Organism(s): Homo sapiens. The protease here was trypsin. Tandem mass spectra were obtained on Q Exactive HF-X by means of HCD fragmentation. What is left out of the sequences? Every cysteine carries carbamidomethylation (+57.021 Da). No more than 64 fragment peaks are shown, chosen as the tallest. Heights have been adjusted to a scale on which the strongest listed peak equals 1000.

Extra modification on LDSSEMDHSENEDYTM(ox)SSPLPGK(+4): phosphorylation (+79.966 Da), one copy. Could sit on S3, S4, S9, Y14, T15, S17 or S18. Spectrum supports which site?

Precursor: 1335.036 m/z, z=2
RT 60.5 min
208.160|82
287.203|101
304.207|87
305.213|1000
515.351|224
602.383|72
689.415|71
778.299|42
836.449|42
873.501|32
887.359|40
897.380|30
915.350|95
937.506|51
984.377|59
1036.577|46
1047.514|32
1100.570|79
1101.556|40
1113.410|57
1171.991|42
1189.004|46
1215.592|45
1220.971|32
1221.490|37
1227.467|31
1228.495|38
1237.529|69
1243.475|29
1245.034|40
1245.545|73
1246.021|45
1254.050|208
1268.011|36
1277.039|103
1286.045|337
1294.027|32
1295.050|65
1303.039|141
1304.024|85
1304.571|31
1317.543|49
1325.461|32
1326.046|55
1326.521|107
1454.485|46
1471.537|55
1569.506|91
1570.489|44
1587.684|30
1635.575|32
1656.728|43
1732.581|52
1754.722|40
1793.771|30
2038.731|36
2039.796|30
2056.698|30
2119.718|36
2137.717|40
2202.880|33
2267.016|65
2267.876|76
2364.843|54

The site that agrees with b7 at 778.299, b8 at 915.350 and y15 at 1754.722 is S9 and not S4. Modification at S9 explains y10 at 1100.570, b12 at 1454.485 and b13 at 1569.506; modification at Y14 does not. Localization to S9 is in line with b7 at 778.299, b8 at 915.350 and y15 at 1754.722; localization to S3 is not. The peptide is LDSSEMDHS(ph)ENEDYTM(ox)SSPLPGK(+4); the site is S9.

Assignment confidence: confident
Ion assignments: y2 at 208.160, y3-H2O at 287.203, y3 at 305.213, y5 at 515.351, y6 at 602.383, y7 at 689.415, b7 at 778.299, y8 at 836.449, y9-CH4SO at 873.501, a8 at 887.359, b8 at 915.350, y9 at 937.506, b9-H3PO4 at 984.377, y10 at 1100.570, b10-H3PO4 at 1113.410, y21-H3PO4(2+) at 1171.991, y11 at 1215.592, y21(2+) at 1220.971, b11-H3PO4 at 1227.467, parent-H3PO4(2+) at 1286.045, parent-CH4SO(2+) at 1303.039, b11 at 1325.461, parent-H2O(2+) at 1326.046, parent-NH3(2+) at 1326.521, b12 at 1454.485, b13-H3PO4 at 1471.537, b13 at 1569.506, y15-H3PO4 at 1656.728, b14 at 1732.581, y15 at 1754.722, y16-H3PO4 at 1793.771, b18-NH3 at 2137.717, y19-CH4SO at 2202.880, b20 at 2364.843